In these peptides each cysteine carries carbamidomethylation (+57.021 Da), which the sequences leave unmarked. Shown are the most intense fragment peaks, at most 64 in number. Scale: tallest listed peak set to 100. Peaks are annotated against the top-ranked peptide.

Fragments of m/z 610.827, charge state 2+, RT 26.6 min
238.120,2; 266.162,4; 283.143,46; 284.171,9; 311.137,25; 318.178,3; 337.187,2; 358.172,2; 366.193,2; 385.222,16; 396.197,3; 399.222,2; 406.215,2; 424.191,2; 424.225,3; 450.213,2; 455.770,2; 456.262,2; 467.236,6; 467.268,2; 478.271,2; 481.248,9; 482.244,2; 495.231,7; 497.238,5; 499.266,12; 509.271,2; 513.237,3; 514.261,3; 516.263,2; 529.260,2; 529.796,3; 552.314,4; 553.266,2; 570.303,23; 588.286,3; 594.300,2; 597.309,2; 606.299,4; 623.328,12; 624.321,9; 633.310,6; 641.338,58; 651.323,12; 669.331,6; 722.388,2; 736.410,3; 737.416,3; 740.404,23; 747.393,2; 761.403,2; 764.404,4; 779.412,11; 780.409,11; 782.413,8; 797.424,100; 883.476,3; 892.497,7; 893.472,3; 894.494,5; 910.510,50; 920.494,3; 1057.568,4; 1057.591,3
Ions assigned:
- y2, 284.171
- y3, 385.222
- y4, 499.266
- y5, 570.303
- y6, 641.338
- y7, 740.404
- y8, 797.424
- y8^2, 399.222
- y9, 910.510
- y10, 1057.568
- b2, 311.137
- b3, 424.225
- b4, 481.248
- b7, 722.388
- y2-H2O, 266.162
- y4-NH3, 482.244
- y5-NH3, 553.266
- y6-H2O, 623.328
- y6-NH3, 624.321
- y8-H2O, 779.412
- y8-NH3, 780.409
- y9-H2O, 892.497
- y9-NH3, 893.472
- b3-H2O, 406.215
- b10-NH3^2, 529.260
- a2, 283.143
- internal AANT, 358.172
Putative peptide: YFIGVAANTHK
ID confidence: almost certain
PTMs: none; Theoretical neutral mass: 1219.6350 Da; Explained intensity: 78%; Backbone bonds with an ion: 9 of 10; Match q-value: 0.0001; Measured neutral mass: 1219.639 Da; Residues the ladder does not order: H10-K11

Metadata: The sample was sourced from Adineta vaga. Sample conditions: material: whole animal soluble protein extract. Enzyme used for proteolysis: trypsin. The mass spectrometer used for acquisition was timsTOF Pro.